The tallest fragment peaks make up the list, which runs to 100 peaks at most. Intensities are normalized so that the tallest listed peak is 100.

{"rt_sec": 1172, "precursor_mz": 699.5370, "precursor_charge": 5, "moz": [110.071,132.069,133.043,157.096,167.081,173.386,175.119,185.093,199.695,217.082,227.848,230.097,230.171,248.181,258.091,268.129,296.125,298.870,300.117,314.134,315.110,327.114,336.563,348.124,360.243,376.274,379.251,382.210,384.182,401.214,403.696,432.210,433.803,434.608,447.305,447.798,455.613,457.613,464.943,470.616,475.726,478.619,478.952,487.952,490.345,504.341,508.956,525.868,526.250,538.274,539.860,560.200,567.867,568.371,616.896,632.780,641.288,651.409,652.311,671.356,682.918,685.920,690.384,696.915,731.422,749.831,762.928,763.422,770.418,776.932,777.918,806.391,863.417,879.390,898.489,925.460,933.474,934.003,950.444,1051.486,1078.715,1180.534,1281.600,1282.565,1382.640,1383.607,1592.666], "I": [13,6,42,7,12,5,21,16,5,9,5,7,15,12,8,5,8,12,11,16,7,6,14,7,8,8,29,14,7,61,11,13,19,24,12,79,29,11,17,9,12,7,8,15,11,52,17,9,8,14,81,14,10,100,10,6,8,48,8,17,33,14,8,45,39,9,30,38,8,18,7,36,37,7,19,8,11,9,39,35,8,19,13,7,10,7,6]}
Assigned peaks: 175.119 (y1), 401.214 (y3), 538.274 (y4), 652.311 (y5), 806.391 (y7), 403.696 (y7(2+)), 863.417 (y8), 432.210 (y8(2+)), 950.444 (y9), 475.726 (y9(2+)), 1051.486 (y10), 526.250 (y10(2+)), 1180.534 (y11), 1281.600 (y12), 641.288 (y12(2+)), 1382.640 (y13), 447.798 (b4(2+)), 298.870 (b4(3+)), 504.341 (b5(2+)), 336.563 (b5(3+)), 1078.715 (b6), 539.860 (b6(2+)), 360.243 (b6(3+)), 568.371 (b7(2+)), 379.251 (b7(3+)), 616.896 (b8(2+)), 696.915 (b9(2+)), 464.943 (b9(3+)), 776.932 (b10(2+)), 384.182 (y3-NH3), 632.780 (y12-NH3(2+)), 157.096 (internal PS-CO), 167.081 (internal PS-H2O), 185.093 (internal PS), 217.082 (internal SE), 230.097 (internal PC[Carbamidomethyl]-CO), 258.091 (internal PC[Carbamidomethyl]), 296.125 (internal PSE-H2O), 314.134 (internal PSE), 315.110 (internal GPC[Carbamidomethyl]), 348.124 (internal SEM), 560.200 (internal PSEMD), 110.071 (Imm-H), 133.043 (Imm-C(cam)), 230.171 (cleaved tag)
Sequence: [TMT6plex]-GK[TMT6plex]LHLAGPC[Carbamidomethyl]C[Carbamidomethyl]PSEMDTTETSGPGNHPER
Chance of being right: 0.99
Mods: a TMT 6/10/11-plex tag on the N-terminus, a TMT 6/10/11-plex tag on K2, carbamidomethylation on C9 and carbamidomethylation on C10
Elemental formula: C139[13C]8H235N41[15N]2O49S3
Theoretical neutral mass: 3492.6590 Da
Share of listed intensity explained: 63%
Bond coverage: 18 of 27
Species: Homo sapiens
Measured neutral mass: 3492.649 Da
Order taken from the database: G1-H4, P11-D15, P22-G23, P26-E27

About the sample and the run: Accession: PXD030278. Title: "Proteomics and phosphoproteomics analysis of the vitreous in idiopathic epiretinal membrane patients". Source species: Homo sapiens. Recorded for this sample: material: vitreous humor. Digest: trypsin. Fragment spectra were generated by HCD and measured on Orbitrap Exploris 480.